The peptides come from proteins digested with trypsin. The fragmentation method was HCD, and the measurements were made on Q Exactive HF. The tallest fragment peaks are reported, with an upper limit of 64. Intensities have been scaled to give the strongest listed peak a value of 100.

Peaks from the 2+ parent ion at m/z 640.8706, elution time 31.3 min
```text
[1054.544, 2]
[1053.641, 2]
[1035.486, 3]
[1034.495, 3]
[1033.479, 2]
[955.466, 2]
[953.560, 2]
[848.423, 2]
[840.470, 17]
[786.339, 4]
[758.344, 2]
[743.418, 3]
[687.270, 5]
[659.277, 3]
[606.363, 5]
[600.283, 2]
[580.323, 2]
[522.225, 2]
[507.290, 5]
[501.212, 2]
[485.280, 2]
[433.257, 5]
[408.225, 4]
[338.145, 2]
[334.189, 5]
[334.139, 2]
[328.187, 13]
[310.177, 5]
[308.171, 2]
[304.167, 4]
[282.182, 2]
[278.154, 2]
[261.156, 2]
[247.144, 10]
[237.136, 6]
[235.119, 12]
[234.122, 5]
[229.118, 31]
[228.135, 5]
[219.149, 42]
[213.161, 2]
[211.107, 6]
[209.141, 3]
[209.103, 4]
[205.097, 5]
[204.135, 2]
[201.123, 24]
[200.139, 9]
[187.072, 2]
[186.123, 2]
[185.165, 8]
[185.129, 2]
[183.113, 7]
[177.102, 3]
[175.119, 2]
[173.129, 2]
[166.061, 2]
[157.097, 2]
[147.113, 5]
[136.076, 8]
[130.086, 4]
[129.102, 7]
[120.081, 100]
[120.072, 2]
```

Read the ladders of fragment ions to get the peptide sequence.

The precursor appears at m/z 640.8706 with charge 2+; its neutral mass is 1279.727 Da.

Starting from water plus a proton (19.018), the y series reads from the C-terminus:
y1 147.113: +128.095 = K
y2 204.135: +57.022 = G
y3 261.156: +57.021 = G
y4 408.225: +147.069 = F
y5 507.290: +99.065 = V
y6 606.363: +99.073 = V
y7 743.418: +137.055 = H
y8 840.470: +97.052 = P
y9 953.560: +113.090 = L/I
From the final y ion to the whole peptide (MH+): 327.17 = a gap, not read here

b ladder from the N-terminus, baseline proton = 1.007:
b2 229.118: +228.111 = a gap that fits D + L/I, or E + V, or M + P (order open)
b3 328.187: +99.069 = V

Putting the steps together: <228.111>VLPHVVFGGK. This is not a full sequence. Leu and Ile weigh the same, so both are written L.

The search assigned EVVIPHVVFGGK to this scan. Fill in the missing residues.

228.111 Da is EV, whose residues add up to 228.111.
The whole peptide comes to 1279.729 Da, against 1279.727 measured.

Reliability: very high
Peak assignments: 120.08 is F immonium; 129.10 is y1-H2O; 130.09 is y1-NH3; 147.11 is y1; 177.10 is internal FG-CO; 185.17 is internal VI-CO; 186.12 is y2-H2O; 201.12 is a2; 204.14 is y2; 205.10 is internal FG; 209.14 is internal HV-CO; 211.11 is b2-H2O; 213.16 is internal VI; 219.15 is internal VF-CO; 229.12 is b2; 235.12 is internal PH; 237.14 is internal HV; 247.14 is internal VF; 261.16 is y3; 304.17 is internal VFG; 310.18 is b3-H2O; 328.19 is b3; 334.19 is internal PHV; 408.23 is y4; 433.26 is internal PHVV; 507.29 is y5; 580.32 is internal PHVVF; 606.36 is y6; 743.42 is y7; 840.47 is y8; 953.56 is y9